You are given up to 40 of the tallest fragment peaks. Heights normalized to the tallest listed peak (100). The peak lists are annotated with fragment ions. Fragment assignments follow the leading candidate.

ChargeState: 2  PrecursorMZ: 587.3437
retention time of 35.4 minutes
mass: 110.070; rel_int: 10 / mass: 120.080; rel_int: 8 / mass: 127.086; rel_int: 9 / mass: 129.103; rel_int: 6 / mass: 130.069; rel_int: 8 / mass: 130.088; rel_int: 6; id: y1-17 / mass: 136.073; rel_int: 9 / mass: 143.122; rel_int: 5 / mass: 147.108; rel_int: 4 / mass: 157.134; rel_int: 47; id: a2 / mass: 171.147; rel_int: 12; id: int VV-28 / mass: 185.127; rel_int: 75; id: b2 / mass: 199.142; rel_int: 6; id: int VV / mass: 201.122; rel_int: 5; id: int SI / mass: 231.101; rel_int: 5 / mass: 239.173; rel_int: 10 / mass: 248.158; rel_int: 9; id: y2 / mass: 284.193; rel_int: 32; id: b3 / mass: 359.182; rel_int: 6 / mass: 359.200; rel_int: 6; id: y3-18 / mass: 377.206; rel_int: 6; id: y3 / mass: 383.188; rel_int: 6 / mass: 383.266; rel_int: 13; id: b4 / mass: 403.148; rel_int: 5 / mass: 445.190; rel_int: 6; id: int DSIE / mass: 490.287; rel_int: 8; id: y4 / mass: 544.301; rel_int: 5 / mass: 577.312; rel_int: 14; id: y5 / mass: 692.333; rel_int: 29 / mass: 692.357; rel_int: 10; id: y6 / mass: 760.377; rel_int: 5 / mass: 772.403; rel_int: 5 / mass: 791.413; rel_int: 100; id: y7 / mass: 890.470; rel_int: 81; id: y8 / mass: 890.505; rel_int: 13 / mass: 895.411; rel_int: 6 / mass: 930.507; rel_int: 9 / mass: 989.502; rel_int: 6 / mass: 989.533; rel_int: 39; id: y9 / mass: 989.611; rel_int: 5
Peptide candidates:
1. ALVVVDSIETK (0.99)
Chemical formula: C52H92N12O18
Mass error: +6.5 ppm
Intensity explained: 73%
Cleavages seen: 8 of 10
Neutral mass: 1172.673 Da
Residues the ladder does not order: A1-L2, T10-K11

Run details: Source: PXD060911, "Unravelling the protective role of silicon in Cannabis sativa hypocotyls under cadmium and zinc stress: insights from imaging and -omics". The sample derives from Cannabis sativa. The study asks how cadmium and zinc stress affect bast fibre formation in young hemp hypocotyls, and whether silicon protects against them. Plants were grown as control, silicon alone, cadmium, cadmium plus silicon, zinc, and zinc plus silicon, with 4 biological replicates each. Hypocotyl cell wall proteins were extracted in fractions and analysed by proteomics alongside microscopy. Experimental condition: material: hypocotyl; treatment: cadmium + silicon. Digestion enzyme: trypsin. Fragmentation was carried out by CID, with TripleTOF 6600 as the instrument.